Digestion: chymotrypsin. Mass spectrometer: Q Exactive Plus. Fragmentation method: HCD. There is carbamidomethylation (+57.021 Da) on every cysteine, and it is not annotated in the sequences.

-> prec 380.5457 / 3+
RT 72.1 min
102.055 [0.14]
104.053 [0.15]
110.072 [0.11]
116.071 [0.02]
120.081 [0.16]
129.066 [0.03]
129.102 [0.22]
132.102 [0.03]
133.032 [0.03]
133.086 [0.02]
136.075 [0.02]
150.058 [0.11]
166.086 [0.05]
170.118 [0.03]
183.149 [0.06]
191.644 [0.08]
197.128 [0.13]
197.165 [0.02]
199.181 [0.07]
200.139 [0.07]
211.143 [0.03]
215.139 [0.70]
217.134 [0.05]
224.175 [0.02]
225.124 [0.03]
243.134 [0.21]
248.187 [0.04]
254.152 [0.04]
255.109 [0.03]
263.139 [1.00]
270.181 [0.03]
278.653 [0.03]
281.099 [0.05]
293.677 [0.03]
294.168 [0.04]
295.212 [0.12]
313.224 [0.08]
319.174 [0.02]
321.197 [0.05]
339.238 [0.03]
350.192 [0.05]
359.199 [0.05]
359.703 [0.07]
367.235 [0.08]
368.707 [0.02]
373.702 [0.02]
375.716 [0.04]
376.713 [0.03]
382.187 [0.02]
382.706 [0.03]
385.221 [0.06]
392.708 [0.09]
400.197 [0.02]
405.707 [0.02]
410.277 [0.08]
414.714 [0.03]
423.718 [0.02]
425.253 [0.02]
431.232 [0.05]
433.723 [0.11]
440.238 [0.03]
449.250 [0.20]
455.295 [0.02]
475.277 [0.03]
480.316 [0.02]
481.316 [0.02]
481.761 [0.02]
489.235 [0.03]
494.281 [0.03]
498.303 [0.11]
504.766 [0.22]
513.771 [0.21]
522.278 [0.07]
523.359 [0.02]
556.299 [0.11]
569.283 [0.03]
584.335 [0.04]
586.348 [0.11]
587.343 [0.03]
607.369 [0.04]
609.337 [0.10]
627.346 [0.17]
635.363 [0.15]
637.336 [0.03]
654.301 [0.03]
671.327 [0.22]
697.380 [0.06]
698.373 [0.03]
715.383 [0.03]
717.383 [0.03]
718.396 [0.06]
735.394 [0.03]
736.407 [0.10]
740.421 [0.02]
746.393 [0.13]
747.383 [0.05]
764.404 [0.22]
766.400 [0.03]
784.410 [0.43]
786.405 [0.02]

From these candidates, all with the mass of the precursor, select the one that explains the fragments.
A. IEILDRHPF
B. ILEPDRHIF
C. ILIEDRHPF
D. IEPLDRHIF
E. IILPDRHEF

IEILDRHPF, choice A.

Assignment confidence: 0.98
Assignments: y(1) 166.086, y(2) 263.139, y(3) 400.197, y(4) 556.299, y(4)^2 278.653, y(5) 671.327, y(6) 784.410, y(6)^2 392.708, y(7)^2 449.250, y(8)^2 513.771, b(2) 243.134, y(3)-18 382.187, y(5)-17 654.301, y(6)-18 766.400, y(8)-18^2 504.766, b(2)-18 225.124, a(2) 215.139, internal-RH 294.168, internal-LDR 385.221, internal-ILDR 498.303, internal-LDRH 522.278, Imm-E 102.055, Imm-H 110.072, Imm-F 120.081